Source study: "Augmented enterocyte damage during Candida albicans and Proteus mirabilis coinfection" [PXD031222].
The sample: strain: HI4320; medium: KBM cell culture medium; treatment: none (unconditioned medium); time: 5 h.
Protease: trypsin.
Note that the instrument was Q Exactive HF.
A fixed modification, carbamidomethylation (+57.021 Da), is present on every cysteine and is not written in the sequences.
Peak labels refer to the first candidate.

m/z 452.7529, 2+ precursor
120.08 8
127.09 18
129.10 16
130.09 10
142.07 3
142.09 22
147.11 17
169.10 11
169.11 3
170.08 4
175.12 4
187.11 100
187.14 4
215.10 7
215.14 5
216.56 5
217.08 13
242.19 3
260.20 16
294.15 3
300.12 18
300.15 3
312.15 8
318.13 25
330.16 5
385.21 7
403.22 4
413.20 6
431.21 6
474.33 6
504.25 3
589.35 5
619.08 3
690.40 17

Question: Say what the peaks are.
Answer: 147.11 is y1+; 260.20 is y2+; 474.33 is y4+; 589.35 is y5+; 690.40 is y6+; 215.10 is b2+; 129.10 is y1-H2O+; 130.09 is y1-NH3+; 242.19 is y2-H2O+; 187.11 is a2+; 187.14 is internal TL-CO; 215.14 is internal TL; 217.08 is internal TD; 300.12 is internal TDT-H2O; 312.15 is internal DTL-H2O; 318.13 is internal TDT; 330.16 is internal DTL; 431.21 is internal TDTL

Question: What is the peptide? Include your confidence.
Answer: DVTDTLLK
How sure: very high
Also possible: nothing close

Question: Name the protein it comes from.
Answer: Phosphoglycolate phosphatase (gph, B4F0B5, Proteus mirabilis), residues 71 to 78.